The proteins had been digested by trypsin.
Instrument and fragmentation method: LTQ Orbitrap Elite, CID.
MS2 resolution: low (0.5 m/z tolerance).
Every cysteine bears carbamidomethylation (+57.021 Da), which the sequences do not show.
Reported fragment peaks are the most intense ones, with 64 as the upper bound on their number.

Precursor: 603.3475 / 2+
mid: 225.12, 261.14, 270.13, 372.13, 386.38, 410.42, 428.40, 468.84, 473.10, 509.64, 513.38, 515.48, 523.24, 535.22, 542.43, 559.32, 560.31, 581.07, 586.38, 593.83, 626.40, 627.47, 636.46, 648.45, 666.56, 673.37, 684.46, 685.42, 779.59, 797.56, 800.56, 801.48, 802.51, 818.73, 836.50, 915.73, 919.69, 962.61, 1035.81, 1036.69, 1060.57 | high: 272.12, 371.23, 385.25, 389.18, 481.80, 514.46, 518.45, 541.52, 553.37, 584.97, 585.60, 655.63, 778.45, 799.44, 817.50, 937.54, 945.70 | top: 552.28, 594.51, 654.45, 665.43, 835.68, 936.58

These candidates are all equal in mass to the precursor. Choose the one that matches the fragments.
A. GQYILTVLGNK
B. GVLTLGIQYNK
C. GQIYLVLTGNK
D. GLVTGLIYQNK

Answer: D
b and y ion matches: 2 for A, 11 for B, 2 for C and 17 for D.

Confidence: 99%
Annotated peaks: 261.14 = y2; 389.18 = y3; 552.28 = y4; 665.43 = y5; 778.45 = y6; 835.68 = y7; 936.58 = y8; 468.84 = y8^2; 518.45 = y9^2; 270.13 = b3; 371.23 = b4; 428.40 = b5; 541.52 = b6; 654.45 = b7; 817.50 = b8; 945.70 = b9; 636.46 = b7-H2O; 799.44 = b8-H2O; 513.38 = a6; 626.40 = a7; 594.51 = prec-H2O^2; 542.43 = b6 isotope; 553.37 = y4 isotope; 655.63 = b7 isotope; 666.56 = y5 isotope; 779.59 = y6 isotope; 800.56 = b8-H2O isotope; 836.50 = y7 isotope; 937.54 = y8 isotope